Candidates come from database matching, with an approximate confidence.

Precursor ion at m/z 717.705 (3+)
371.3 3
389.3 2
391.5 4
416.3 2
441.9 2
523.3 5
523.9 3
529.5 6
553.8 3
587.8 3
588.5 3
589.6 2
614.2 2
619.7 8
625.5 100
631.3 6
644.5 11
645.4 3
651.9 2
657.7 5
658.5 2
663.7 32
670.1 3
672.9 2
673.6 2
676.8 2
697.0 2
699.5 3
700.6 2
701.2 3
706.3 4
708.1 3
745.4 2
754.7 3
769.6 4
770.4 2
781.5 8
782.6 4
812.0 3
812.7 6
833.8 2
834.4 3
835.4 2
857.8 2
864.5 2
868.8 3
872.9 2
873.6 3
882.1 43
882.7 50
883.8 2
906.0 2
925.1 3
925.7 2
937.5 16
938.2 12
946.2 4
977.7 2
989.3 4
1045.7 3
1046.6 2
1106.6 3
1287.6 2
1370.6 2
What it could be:
* YPQPQHIIEYTHDLIQR (high)
Mods: none
Backbone bonds with an ion: 14 of 16
Precursor neutral mass: 2150.093 Da
Order taken from the database: P4-Q5, Y10-T11
Ion assignments: 371.3: b3-H2O | 389.3: b3 | 523.3: y8^2 | 529.5: y4 | 553.8: b9^2 | 587.8: y9^2 | 644.5: y5 | 645.4: y5 M+1 | 663.7: y16^3 | 701.2: y11^2 | 754.7: b12^2 | 769.6: y12^2 | 781.5: y6 | 782.6: y6 M+1 | 812.0: b13^2 | 868.8: b14^2 | 882.1: y14^2 | 925.1: b15^2 | 937.5: y15-H2O^2 or y15-NH3^2 | 946.2: y15^2 | 977.7: b8 | 989.3: b16^2 | 1045.7: y8 | 1046.6: y8 M+1 | 1106.6: b9 | 1287.6: y10

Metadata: The study covers Bathymodiolus thermophilus and Bathymodiolus azoricus. Conditions of this sample: material: gill tissue. The peptides result from digestion with trypsin. The fragment scans are low resolution (about ±0.5 m/z).